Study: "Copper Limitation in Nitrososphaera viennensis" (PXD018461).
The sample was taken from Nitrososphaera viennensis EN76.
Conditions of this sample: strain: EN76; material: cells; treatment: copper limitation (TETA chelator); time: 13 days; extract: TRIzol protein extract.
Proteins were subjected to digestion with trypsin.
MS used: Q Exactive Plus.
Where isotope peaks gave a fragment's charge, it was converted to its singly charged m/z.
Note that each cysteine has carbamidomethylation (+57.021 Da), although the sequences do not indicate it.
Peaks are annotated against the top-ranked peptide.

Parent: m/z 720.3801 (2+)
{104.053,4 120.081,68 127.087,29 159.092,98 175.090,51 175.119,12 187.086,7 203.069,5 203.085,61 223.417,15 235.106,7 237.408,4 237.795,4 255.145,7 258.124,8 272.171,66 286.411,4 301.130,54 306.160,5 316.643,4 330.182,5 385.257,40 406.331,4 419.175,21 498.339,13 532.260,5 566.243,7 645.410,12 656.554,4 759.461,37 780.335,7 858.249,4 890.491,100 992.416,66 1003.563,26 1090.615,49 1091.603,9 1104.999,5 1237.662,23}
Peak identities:
175.12  y_1
272.17  y_2
385.26  y_3
498.34  y_4
645.41  y_5
759.46  y_6
890.49  y_7
1003.56  y_8
1090.62  y_9
1237.66  y_10
203.09  b_2
255.15  y_2-17
419.18  b_4-18
532.26  b_5-18
175.09  a_2
235.11  internal-FS
104.05  imm M
120.08  imm F
ID: AMFSIMNFLLPR, probability 0.99
Formula: C67H106N16O15S2
Explained intensity: 63%
Bond coverage: 10 of 11
Source protein: Phosphoenolpyruvate carboxykinase (ATP) (pckA, A0A060HP76)
Location: 195-206
Taxon: Nitrososphaera viennensis
Observed mass: 1438.746 Da